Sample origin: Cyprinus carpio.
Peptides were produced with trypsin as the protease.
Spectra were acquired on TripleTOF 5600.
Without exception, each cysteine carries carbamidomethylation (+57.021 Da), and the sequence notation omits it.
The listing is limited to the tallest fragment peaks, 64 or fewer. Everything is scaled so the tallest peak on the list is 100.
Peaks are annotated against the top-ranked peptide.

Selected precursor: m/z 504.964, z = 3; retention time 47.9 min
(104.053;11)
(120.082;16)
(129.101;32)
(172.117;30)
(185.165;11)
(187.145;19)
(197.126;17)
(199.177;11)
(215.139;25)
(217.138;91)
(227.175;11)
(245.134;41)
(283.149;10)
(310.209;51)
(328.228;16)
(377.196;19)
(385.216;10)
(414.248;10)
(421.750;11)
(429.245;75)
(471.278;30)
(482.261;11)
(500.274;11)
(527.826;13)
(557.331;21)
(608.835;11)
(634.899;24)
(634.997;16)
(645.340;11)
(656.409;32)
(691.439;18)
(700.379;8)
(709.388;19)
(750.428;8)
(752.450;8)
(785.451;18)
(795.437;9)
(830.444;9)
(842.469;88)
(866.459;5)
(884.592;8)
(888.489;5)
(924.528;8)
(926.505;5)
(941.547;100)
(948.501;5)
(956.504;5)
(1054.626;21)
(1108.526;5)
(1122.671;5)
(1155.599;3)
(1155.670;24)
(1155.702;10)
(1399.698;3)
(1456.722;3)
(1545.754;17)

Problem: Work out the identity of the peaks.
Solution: 429.25 y4+, 557.33 y5+ +K, 656.41 y6+ +V, 785.45 y7+ +E, 842.47 y8+ +G, 941.55 y9+ +V, 471.28 y9++, 1054.63 y10+ +I, 527.83 y10++, 1155.67 y11+ +T, 245.13 b2+ +ML, 129.10 y1-H2O+, 924.53 y9-NH3+, 217.14 a2+, 187.15 int. IT-CO, 197.13 int. IT-H2O, 215.14 int. IT, 227.18 int. LI, 104.05 imm. M

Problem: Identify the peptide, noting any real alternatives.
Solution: MLITIVGEVKPNAK
Confidence: 99%

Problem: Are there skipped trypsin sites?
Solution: No missed cleavages.

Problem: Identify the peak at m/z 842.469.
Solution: The peak at m/z 842.469 is assigned to y8+, which represents the last 8 residues (GEVKPNAK), charge 1+.

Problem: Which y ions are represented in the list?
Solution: y4, y5, y6, y7, y8, y9, y10 and y11.

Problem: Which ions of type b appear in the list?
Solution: b2.